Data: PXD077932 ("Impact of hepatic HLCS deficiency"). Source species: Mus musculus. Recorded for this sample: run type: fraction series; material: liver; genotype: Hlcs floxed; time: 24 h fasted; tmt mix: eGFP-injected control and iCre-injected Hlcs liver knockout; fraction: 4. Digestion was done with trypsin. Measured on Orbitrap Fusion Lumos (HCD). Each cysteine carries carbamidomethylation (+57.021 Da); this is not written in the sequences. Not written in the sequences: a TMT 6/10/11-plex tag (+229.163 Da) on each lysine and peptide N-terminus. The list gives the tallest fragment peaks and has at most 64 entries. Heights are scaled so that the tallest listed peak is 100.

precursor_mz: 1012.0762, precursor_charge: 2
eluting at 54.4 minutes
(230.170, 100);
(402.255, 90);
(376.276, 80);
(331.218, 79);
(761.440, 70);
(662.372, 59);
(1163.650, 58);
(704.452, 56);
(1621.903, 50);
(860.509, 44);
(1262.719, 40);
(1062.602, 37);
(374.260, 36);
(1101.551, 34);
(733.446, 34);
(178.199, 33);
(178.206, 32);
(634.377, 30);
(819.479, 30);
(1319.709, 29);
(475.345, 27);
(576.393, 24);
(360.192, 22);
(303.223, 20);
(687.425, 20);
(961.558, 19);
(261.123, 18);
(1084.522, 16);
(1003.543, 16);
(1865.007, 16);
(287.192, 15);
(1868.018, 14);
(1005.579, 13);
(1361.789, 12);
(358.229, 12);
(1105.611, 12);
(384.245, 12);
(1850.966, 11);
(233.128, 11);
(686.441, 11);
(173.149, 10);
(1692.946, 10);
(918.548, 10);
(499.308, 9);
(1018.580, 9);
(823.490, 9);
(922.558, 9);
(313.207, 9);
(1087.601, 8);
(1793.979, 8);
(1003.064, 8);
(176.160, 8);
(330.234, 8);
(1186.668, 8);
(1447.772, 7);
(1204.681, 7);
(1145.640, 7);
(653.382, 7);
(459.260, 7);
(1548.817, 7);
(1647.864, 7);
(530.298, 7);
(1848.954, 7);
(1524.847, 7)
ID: TAPYVVTGSVDQTVK
Assignment confidence: near certain
Elemental formula: C85[13C]8H153N19[15N]2O28
Monoisotopic mass: 2022.1403 Da
Intensity explained: 81%
Bond coverage: 14 of 14
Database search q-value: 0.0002
Protein match: Platelet-activating factor acetylhydrolase IB subunit beta (Pafah1b1, P63005)
Protein positions: 391-405
Precursor neutral mass: 2022.138 Da
Residues the ladder does not order: none
Peak labels:
(230.170, 100) (tag ion);
(402.255, 90) (b2);
(376.276, 80) (y1);
(331.218, 79) (b1);
(761.440, 70) (b5);
(662.372, 59) (b4);
(1163.650, 58) (y9);
(704.452, 56) (y4);
(1621.903, 50) (y13);
(860.509, 44) (b6);
(1262.719, 40) (y10);
(1062.602, 37) (y8);
(374.260, 36) (a2);
(1101.551, 34) (none);
(733.446, 34) (a5);
(178.199, 33) (none);
(178.206, 32) (none);
(634.377, 30) (a4);
(819.479, 30) (y5);
(1319.709, 29) (b11);
(475.345, 27) (y2);
(576.393, 24) (y3);
(360.192, 22) (internal PYV);
(303.223, 20) (a1);
(687.425, 20) (y4-NH3);
(961.558, 19) (b7);
(261.123, 18) (internal PY);
(1084.522, 16) (none);
(1003.543, 16) (none);
(1865.007, 16) (none);
(287.192, 15) (none);
(1868.018, 14) (none);
(1005.579, 13) (y7);
(1361.789, 12) (y11);
(358.229, 12) (none);
(1105.611, 12) (b9);
(384.245, 12) (b2-H2O);
(1850.966, 11) (none);
(233.128, 11) (internal PY-CO);
(686.441, 11) (y4-H2O);
(173.149, 10) (none);
(1692.946, 10) (y14);
(918.548, 10) (y6);
(499.308, 9) (b3);
(1018.580, 9) (b8);
(823.490, 9) (none);
(922.558, 9) (none);
(313.207, 9) (none);
(1087.601, 8) (b9-H2O);
(1793.979, 8) (none);
(1003.064, 8) (none);
(176.160, 8) (none);
(330.234, 8) (none);
(1186.668, 8) (b10-H2O);
(1447.772, 7) (b12);
(1204.681, 7) (b10);
(1145.640, 7) (y9-H2O);
(653.382, 7) (none);
(459.260, 7) (internal PYVV);
(1548.817, 7) (b13);
(1647.864, 7) (none);
(530.298, 7) (none);
(1848.954, 7) (none);
(1524.847, 7) (y12)